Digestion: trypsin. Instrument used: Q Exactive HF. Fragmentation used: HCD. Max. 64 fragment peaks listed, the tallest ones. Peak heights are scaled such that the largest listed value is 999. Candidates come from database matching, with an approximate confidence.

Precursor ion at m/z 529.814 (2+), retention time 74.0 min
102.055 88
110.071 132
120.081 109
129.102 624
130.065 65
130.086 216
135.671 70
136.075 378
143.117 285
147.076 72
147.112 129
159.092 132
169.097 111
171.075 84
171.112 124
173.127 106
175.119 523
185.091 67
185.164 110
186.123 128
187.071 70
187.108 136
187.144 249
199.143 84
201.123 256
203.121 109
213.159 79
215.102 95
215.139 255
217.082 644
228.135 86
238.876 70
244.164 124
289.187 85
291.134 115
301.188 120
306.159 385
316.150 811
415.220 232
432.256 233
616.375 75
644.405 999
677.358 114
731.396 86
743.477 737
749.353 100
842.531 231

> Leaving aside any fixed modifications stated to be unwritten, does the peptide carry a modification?
No, nothing to report.

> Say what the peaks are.
143.12 [int AV-CO], 169.10 [int VS-H2O], 171.11 [int AV], 175.12 [y1], 185.16 [int VI-CO], 187.11 [int VS], 199.14 [int VV], 213.16 [int VI], 215.10 [int DV], 217.08 [b2], 316.15 [b3], 415.22 [b4], 432.26 [y4], 644.41 [y6], 743.48 [y7]

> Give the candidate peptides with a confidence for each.
- TDVVIVSAVR - 99%